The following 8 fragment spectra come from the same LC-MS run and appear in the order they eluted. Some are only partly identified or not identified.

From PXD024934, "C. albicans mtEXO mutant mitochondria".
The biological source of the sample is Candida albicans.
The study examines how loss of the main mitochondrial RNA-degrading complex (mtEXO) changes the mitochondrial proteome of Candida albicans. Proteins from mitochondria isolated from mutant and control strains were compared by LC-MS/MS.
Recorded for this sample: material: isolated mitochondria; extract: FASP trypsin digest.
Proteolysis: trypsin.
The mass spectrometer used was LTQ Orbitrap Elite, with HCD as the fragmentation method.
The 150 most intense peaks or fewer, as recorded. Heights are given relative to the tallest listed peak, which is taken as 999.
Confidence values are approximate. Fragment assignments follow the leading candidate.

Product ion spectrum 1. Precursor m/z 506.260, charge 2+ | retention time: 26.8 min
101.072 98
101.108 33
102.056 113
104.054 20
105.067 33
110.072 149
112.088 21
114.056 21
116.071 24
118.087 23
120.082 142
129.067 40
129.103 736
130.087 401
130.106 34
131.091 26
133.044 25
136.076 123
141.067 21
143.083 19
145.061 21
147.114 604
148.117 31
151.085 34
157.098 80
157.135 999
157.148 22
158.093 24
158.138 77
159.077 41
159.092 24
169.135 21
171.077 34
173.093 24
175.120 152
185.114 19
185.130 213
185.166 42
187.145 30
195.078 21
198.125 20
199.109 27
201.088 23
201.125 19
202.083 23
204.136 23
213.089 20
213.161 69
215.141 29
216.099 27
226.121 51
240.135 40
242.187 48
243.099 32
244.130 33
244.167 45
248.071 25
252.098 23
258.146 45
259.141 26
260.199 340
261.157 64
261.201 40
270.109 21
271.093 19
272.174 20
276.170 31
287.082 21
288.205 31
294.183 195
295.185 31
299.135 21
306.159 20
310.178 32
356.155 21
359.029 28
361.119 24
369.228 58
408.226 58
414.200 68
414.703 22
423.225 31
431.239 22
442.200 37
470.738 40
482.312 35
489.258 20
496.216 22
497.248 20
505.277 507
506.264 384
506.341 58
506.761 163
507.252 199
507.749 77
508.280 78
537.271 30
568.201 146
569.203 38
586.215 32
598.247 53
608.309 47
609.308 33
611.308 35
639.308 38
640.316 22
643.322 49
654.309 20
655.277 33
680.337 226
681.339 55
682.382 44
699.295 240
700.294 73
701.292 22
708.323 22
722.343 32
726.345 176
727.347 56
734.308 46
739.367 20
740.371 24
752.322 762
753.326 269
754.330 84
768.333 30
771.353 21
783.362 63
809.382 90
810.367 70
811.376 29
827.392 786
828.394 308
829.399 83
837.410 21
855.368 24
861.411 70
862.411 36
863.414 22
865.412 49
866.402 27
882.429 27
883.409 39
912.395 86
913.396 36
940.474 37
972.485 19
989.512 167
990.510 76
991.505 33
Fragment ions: y1+ +K 147.114; y2+ +L 260.199; y5+ +QND[+21.9819] 639.308; y6+ +S 726.345; y7+ +T 827.392; y7++ 414.200; y8+ +I 940.474; y8++ 470.738; b2+ +AI 185.130; b7+ 752.322; b8+ +L 865.412; y1-H2O+ 129.103; y1-NH3+ 130.087; y2-H2O+ 242.187; y7-H2O+ 809.382; y7-NH3+ 810.367; b7-H2O+ 734.308; a2+ 157.135; a8+ 837.410; parent++ 506.264; internal-IT-CO 187.145; internal-IT 215.141; internal-SQ 216.099; Imm-Q 101.072; Imm-K 101.108; y1-H2O+ isotope 130.106; y1-NH3+ isotope 131.091; y1+ isotope 148.117; a2+ isotope 158.138; y2+ isotope 261.201; y7++ isotope 414.703; y5+ isotope 640.316; y6+ isotope 727.347; b7+ isotope 753.326; b7+ 2nd isotope 754.330; y7-NH3+ isotope 811.376; y7+ isotope 828.394; y7+ 2nd isotope 829.399
Call: AITSQNDLK, carrying a sodium ion in place of a proton (+21.982 Da) at an undetermined site [fairly high]
Protein's organism: Candida albicans

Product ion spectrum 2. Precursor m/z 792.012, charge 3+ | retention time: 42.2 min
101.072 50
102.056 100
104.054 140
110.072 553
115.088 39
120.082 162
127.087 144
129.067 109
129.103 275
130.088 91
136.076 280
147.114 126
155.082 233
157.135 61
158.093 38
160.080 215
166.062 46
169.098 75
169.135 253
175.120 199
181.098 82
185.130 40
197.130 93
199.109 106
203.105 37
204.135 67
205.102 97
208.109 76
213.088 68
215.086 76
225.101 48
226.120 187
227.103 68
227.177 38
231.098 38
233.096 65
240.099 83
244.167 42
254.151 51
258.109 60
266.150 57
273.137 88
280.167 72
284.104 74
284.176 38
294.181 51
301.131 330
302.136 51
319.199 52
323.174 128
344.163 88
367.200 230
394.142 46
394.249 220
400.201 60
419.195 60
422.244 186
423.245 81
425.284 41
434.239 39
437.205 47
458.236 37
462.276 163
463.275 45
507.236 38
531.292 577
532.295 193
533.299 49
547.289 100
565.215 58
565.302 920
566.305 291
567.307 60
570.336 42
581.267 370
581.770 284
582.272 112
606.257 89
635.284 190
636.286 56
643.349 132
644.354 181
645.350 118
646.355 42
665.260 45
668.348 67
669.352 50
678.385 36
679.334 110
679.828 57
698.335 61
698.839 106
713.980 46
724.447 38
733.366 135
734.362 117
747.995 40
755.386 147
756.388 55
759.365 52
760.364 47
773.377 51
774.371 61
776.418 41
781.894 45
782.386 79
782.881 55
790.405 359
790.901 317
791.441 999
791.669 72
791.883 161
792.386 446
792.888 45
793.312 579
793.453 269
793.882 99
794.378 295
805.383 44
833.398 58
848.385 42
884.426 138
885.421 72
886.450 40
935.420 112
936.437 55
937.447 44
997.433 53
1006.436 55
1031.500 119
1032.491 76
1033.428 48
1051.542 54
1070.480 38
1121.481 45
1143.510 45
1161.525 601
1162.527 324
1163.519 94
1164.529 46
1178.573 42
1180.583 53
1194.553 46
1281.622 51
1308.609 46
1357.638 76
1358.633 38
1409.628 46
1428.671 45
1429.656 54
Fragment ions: y1+ +R 175.120; y4+ +GTT 434.239; y5+ +P 531.292; y5++ 266.150; y6+ +H 668.348; y7+ +S 755.386; y8+ +E 884.426; y9+ +F 1031.500; y10+ +Y 1194.553; y11+ +N 1308.609; y12+ +T 1409.628; y14++ +KQ 833.398; y18++ 1070.480; y18+++ 713.980; b2+ +MT 233.096; y1-NH3+ 158.093; y17-NH3++ 997.433; b2-H2O+ 215.086; a2+ 205.102; Imm-Q 101.072; Imm-E 102.056; Imm-M 104.054; Imm-H 110.072; Imm-F 120.082; Imm-Y 136.076; y5+ isotope 532.295; y5+ 2nd isotope 533.299; y6+ isotope 669.352; y7+ isotope 756.388; y8+ isotope 885.421
Call: MTEDDDKQTNYFESHPGTTR via the M+2 peak [fairly high] / MTEDDDKQ[+0.9840]TNYFESHPGTTR via the M+1 peak [very low]
Deamidation and a 13C precursor both add about 1 Da.
PTMs: none; Cleavages seen: 12 of 19; Protein's organism: Candida albicans

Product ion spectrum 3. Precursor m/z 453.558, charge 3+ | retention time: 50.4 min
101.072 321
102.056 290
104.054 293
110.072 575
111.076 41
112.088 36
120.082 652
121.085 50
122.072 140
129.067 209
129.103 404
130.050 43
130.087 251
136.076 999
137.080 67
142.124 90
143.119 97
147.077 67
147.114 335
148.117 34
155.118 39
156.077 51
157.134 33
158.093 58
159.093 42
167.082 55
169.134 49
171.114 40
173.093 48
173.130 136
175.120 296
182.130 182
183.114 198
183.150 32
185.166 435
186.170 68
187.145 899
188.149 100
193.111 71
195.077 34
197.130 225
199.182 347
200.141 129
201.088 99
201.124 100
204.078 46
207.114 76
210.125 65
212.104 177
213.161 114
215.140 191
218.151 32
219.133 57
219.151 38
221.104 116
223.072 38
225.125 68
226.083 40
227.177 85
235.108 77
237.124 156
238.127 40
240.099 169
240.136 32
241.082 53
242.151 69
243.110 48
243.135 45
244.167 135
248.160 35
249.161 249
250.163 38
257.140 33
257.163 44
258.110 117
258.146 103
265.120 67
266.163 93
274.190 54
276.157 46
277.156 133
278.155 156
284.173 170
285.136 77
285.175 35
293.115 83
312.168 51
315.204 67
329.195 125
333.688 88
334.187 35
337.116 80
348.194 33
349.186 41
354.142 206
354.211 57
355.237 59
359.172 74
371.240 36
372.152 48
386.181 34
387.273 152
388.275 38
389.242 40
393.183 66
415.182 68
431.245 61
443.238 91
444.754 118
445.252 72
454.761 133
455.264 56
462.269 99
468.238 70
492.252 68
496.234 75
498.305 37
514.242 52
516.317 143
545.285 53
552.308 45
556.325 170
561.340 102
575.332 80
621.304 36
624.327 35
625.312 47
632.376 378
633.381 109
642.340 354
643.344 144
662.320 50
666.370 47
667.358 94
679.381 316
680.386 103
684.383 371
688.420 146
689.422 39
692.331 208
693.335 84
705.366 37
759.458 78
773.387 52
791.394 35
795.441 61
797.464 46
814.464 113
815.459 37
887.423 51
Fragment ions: y1+ +K 147.114; y2+ +H 284.173; y3+ +F 431.245; y4+ +N 545.285; y5+ +P 642.340; y6+ +M 773.387; y7+ +N 887.423; b2+ +TI 215.140; y1-H2O+ 129.103; y1-NH3+ 130.087; y2-H2O+ 266.163; y5-NH3+ 625.312; b2-H2O+ 197.130; a2+ 187.145; internal-EQN-H2O 354.142; internal-PNF 359.172; internal-EQN 372.152; internal-PNFH 496.234; Imm-Q 101.072; Imm-E 102.056; Imm-M 104.054; Imm-H 110.072; Imm-F 120.082; Imm-H isotope 111.076; Imm-F isotope 121.085; y1+ isotope 148.117; a2+ isotope 188.149; y2+ isotope 285.175; y5+ isotope 643.344
Call: TIEQNMPNFHK [high]
PTMs: none; Cleavages seen: 8 of 10; Protein's organism: Candida albicans

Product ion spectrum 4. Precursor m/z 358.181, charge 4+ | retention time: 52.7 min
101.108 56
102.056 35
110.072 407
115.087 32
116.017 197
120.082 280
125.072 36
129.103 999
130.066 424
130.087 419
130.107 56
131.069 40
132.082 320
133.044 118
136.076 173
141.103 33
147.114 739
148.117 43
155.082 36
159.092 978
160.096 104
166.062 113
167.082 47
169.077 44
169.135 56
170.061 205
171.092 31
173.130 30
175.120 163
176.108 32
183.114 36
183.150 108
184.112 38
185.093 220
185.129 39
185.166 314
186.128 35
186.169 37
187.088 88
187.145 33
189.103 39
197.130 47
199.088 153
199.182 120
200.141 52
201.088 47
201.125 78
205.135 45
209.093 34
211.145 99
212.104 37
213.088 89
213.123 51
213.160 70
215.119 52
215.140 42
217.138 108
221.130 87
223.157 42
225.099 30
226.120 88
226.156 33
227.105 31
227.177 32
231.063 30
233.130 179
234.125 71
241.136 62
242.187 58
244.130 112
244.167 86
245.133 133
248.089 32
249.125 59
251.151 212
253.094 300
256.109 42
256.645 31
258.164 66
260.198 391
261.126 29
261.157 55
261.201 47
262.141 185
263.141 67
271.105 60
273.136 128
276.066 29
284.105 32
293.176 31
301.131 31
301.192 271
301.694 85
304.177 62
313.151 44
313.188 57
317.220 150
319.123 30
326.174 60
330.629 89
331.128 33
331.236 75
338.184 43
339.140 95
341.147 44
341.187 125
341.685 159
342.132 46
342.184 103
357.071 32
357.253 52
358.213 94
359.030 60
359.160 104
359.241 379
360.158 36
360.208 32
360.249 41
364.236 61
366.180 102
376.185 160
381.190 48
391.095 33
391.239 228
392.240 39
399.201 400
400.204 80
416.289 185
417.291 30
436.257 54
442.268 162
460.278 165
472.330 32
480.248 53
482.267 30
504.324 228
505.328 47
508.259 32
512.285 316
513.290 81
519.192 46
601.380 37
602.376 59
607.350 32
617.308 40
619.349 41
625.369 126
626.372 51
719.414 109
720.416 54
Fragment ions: y1+ +K 147.114; y2+ +D 262.141; y3+ +H 399.201; y4+ +I 512.285; y4++ 256.645; y5+ +I 625.369; y5++ 313.188; y7+++ +WV 304.177; b2+ +KD 244.130; b4+ +DC[+57.0215] 519.192; y1-H2O+ 129.103; y1-NH3+ 130.087; y3-H2O+ 381.190; b2-H2O+ 226.120; b2-NH3+ 227.105; b3-H2O+ 341.147; b3-NH3+ 342.132; a1+ 101.108; internal-IIH 364.236; internal-IHD 366.180; internal-DDC[+57.0215] 391.095; Imm-H 110.072; Imm-C(cam) 133.044; Imm-W 159.092; y1-H2O+ isotope 130.107; y1+ isotope 148.117; Imm-W isotope 160.096; y2+ isotope 263.141; y3+ isotope 400.204; y4+ isotope 513.290; y5+ isotope 626.372
Call: KDDC[+57.0215]WVIIHDK via the M+1 peak [high]
PTMs: carbamidomethylation on C4; Cleavages seen: 7 of 10; Protein's organism: Candida albicans

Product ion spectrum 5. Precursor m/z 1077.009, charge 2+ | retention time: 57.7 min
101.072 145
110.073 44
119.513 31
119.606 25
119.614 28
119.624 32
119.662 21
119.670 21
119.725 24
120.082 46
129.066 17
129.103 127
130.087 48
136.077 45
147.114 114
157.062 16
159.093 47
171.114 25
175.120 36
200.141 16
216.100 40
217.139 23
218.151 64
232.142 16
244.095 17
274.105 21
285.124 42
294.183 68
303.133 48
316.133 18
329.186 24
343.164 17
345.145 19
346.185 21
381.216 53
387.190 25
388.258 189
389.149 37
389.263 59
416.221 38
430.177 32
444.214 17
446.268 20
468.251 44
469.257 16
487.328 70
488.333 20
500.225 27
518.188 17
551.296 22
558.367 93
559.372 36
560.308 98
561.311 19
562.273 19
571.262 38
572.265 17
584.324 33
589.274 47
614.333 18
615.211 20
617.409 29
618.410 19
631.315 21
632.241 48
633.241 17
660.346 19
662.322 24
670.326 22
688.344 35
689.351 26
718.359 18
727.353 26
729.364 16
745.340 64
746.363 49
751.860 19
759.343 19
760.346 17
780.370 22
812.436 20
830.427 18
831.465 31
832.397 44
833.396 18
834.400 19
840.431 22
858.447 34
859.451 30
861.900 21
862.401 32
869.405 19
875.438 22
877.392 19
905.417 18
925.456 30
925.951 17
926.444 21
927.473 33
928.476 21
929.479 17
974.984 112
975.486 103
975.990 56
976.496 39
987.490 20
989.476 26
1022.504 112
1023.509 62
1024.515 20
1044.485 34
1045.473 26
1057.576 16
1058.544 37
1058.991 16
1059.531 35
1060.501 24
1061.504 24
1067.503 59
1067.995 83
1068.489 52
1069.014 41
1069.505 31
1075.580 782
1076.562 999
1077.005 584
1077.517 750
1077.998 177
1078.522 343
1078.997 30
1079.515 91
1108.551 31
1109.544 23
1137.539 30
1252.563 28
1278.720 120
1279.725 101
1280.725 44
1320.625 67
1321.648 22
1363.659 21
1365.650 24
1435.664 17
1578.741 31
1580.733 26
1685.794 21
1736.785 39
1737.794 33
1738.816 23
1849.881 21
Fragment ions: y1+ +K 147.114; y2+ +F 294.183; y3+ +S 381.216; y4+ +S 468.251; y5+ +Y 631.315; y6+ +S 718.359; y7+ +N 832.397; y9+ +PD 1044.485; y11+ +YR 1363.659; y12++ +Q 746.363; y13+ +S 1578.741; y15+ +GT 1736.785; y16+ +L 1849.881; y16++ 925.456; y17++ +Q 989.476; b3+ +SSQ 303.133; b4+ +L 416.221; b10+ 1108.551; b12+ +PD 1320.625; y1-H2O+ 129.103; y1-NH3+ 130.087; b2-H2O+ 157.062; b3-H2O+ 285.124; b16-H2O++ 877.392; parent-H2O++ 1067.503; internal-SQL 329.186; Imm-Q 101.072; Imm-F 120.082; Imm-Y 136.077; y4+ isotope 469.257; y7+ isotope 833.396; y7+ 2nd isotope 834.400; y16++ isotope 925.951; parent-H2O++ isotope 1067.995; parent-H2O++ 2nd isotope 1068.489; y15+ isotope 1737.794
Call: SSQLGTSQYRPDNSYSSFK via the M+1 peak [high]
PTMs: none; Cleavages seen: 14 of 18; Protein's organism: Candida albicans

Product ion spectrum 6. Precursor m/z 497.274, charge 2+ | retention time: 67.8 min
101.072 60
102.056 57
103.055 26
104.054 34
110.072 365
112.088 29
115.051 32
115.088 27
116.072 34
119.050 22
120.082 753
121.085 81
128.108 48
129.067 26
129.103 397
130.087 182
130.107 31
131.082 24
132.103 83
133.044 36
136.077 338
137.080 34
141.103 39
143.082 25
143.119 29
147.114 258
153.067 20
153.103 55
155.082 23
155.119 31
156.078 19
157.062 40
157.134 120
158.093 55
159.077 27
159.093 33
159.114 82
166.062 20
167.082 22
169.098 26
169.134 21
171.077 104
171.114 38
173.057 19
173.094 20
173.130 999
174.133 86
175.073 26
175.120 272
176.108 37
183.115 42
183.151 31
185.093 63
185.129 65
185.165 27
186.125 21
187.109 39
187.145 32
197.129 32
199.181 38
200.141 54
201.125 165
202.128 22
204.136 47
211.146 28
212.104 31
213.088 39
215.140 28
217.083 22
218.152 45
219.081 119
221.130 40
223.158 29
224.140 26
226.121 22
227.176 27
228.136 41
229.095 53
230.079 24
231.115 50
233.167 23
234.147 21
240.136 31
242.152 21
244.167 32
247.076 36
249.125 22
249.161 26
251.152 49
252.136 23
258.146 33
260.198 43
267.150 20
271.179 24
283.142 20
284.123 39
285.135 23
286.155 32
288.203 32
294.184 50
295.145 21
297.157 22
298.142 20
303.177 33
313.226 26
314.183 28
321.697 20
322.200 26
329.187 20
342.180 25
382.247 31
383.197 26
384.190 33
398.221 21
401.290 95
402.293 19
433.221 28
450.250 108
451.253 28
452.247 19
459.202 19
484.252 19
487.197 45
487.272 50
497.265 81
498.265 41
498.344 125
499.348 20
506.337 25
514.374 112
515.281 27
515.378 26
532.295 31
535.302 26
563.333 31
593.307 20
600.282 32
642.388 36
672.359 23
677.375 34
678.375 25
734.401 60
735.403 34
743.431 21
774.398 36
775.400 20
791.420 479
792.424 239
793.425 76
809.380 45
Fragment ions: y1+ +R 175.120; y2+ +Q 303.177; y3+ +F 450.250; y4+ +I 563.333; y5+ +N 677.375; y6+ +G 734.401; y7+ +G 791.420; b2+ +SL 201.125; b3+ +G 258.146; y1-NH3+ 158.093; y2-NH3+ 286.155; y3-NH3+ 433.221; y7-NH3+ 774.398; b2-H2O+ 183.115; b3-H2O+ 240.136; b4-H2O+ 297.157; a2+ 173.130; parent-H2O++ 487.272; internal-GG 115.051; internal-LG-CO 143.119; internal-LG 171.114; internal-NI-CO 200.141; internal-NI 228.136; internal-GGN 229.095; internal-LGGN 342.180; Imm-Q 101.072; Imm-R-NH3 112.088; Imm-F 120.082; Imm-F isotope 121.085; a2+ isotope 174.133; b2+ isotope 202.128; y3+ isotope 451.253; y5+ isotope 678.375; y6+ isotope 735.403; y7-NH3+ isotope 775.400; y7+ isotope 792.424; y7+ 2nd isotope 793.425
Call: SLGGNIFQR via the M+2 peak [high]
PTMs: none; Cleavages seen: 7 of 8; Protein's organism: Candida albicans

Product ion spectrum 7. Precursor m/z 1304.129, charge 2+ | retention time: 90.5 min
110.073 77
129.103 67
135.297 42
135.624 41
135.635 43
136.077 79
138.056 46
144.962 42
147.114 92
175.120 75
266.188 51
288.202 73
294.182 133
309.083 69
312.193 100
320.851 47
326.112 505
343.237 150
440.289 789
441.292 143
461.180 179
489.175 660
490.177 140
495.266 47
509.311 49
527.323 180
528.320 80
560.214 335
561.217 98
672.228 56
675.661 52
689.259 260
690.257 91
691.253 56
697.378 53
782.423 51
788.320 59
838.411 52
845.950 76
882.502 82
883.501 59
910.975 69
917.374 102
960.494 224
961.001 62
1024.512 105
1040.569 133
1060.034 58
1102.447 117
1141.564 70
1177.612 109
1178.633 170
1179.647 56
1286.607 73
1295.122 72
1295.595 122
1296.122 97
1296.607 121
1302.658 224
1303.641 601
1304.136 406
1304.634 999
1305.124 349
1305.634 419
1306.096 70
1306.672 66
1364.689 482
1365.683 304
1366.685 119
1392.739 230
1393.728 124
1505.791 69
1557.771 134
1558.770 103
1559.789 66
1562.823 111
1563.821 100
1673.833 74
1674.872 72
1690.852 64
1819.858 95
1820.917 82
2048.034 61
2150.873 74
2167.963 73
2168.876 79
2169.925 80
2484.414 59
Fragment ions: y1+ +K 147.114; y3+ +PV 343.237; y4+ +P 440.289; y5+ +S 527.323; y8+ +NLQ 882.502; y10+ +SA 1040.569; y11+ +H 1177.612; y13+ +SQ 1392.739; y14+ +I 1505.791; y15+ +G 1562.823; y16++ +Q 845.950; y19+ +EVE 2048.034; y19++ 1024.512; y20++ +A 1060.034; y21++ +Y 1141.564; b3+ +N[-17.0265]NN 326.112; b4+ +Y 489.175; b5+ +A 560.214; b6+ +E 689.259; b7+ +V 788.320; b8+ +E 917.374; b10+ +QG 1102.447; b20+ 2167.963; y1-H2O+ 129.103; y5-H2O+ 509.311; y16-NH3+ 1673.833; b3-NH3+ 309.083; b6-NH3+ 672.228; a4+ 461.180; parent-H2O++ 1295.122; parent-NH3++ 1295.595; parent++ 1304.136; internal-PPV 294.182; Imm-H 110.073; Imm-Y 136.077; y4+ isotope 441.292; b4+ isotope 490.177; b5+ isotope 561.217; b6+ isotope 690.257; y8+ isotope 883.501; parent++ isotope 1304.634; y15+ isotope 1563.821
Call: N[-17.0265]NNYAEVEQGISQHSANLQSPPVK [very low] / NN[-17.0265]NYAEVEQGISQHSANLQSPPVK [very low] / NNN[-17.0265]YAEVEQGISQHSANLQSPPVK [very low]
The fragments leave the site open.

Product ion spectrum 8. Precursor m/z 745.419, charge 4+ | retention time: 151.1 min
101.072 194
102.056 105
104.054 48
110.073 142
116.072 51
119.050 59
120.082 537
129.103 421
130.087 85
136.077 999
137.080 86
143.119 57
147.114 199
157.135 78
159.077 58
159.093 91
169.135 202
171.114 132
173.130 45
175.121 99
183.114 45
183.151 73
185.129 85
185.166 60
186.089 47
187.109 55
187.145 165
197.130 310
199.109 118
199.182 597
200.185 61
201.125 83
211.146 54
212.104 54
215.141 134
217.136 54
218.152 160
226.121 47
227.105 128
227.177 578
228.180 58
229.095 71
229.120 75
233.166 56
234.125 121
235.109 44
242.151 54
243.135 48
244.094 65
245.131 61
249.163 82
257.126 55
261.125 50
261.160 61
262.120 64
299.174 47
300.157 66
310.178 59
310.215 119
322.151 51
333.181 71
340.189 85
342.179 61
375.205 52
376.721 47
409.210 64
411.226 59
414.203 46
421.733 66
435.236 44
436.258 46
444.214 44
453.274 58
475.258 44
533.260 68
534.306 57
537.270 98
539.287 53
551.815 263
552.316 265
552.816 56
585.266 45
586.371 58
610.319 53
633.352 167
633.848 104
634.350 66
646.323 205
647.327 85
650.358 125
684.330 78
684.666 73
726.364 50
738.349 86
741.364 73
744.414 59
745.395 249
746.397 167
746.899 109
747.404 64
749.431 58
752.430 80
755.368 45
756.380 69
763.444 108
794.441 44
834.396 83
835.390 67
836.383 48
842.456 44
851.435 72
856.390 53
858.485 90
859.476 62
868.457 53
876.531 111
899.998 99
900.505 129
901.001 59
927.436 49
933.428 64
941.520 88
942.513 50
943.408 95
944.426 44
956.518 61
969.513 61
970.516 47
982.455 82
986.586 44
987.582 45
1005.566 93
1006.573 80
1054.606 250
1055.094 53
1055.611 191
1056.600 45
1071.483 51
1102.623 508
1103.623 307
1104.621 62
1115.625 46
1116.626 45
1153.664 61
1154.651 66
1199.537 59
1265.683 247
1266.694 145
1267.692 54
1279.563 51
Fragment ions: y1+ +K 147.114; y2+ +A 218.152; y3+ +D 333.181; y5+ +AA 475.258; y7+ +GN 646.323; y9+ +LV 858.485; y11+ +PV 1054.606; y12+ +V 1153.664; y16++ 794.441; y18++ +PN 899.998; b2+ +NN 229.095; b3+ +L 342.179; b5+ +NE 585.266; b7+ +LG 755.368; b8+ +I 868.457; y1-H2O+ 129.103; y1-NH3+ 130.087; y2-NH3+ 201.125; y22-NH3++ 1102.623; b7-NH3+ 738.349; b8-NH3+ 851.435; Imm-E 102.056; Imm-H 110.073; y7+ isotope 647.327; y18++ isotope 900.505; y18++ 2nd isotope 901.001; y11+ isotope 1055.611
Call: NNLNELGIPVIPNPSHIVPVLVGNAADAK via the M+3 peak [medium] / NNLNELGIPVIPN[+0.9840]PSHIVPVLVGNAADAK via the M+2 peak [very low]
Deamidation and a 13C precursor both add about 1 Da.
Protein's organism: Candida albicans